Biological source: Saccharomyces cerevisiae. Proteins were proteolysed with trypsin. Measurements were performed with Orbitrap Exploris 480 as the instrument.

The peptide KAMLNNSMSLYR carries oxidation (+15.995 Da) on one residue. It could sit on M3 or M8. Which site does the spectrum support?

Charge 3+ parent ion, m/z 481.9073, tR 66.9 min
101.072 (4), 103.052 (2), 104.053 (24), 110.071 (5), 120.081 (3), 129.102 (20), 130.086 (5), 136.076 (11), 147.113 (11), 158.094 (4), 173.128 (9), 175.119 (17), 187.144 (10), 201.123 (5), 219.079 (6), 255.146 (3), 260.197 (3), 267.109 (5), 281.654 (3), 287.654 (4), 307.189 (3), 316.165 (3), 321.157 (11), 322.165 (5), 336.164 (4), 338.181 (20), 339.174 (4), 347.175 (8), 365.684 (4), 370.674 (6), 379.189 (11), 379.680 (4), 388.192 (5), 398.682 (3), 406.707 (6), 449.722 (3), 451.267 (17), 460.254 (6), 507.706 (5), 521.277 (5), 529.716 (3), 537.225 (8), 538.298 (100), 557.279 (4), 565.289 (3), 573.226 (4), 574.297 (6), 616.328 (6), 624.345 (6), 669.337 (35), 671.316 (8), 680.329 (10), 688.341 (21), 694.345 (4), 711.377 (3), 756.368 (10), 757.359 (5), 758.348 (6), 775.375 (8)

The ions y5 at 669.337, b6 at 688.341 and y6 at 756.368 fit M3 and not M8. Site = M3; peptide = KAM[Oxidation]LNNSMSLYR.

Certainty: 0.99
Peaks accounted for: 175.119 = y1 | 338.181 = y2 | 451.267 = y3 | 538.298 = y4 | 669.337 = y5 | 756.368 = y6 | 347.175 = b3 | 460.254 = b4 | 574.297 = b5 | 287.654 = b5++ | 688.341 = b6 | 775.375 = b7 | 388.192 = b7++ | 158.094 = y1-NH3 | 321.157 = y2-NH3 | 521.277 = y4-NH3 | 557.279 = b5-NH3 | 624.345 = b6-CH4SO | 671.316 = b6-NH3 | 336.164 = b6-NH3++ | 711.377 = b7-CH4SO | 757.359 = b7-H2O | 758.348 = b7-NH3 | 379.189 = b7-H2O++ | 379.680 = b7-NH3++ | 173.128 = int. SL-CO | 201.123 = int. SL | 219.079 = int. AM[Oxidation] | 104.053 = immonium M | 136.076 = immonium Y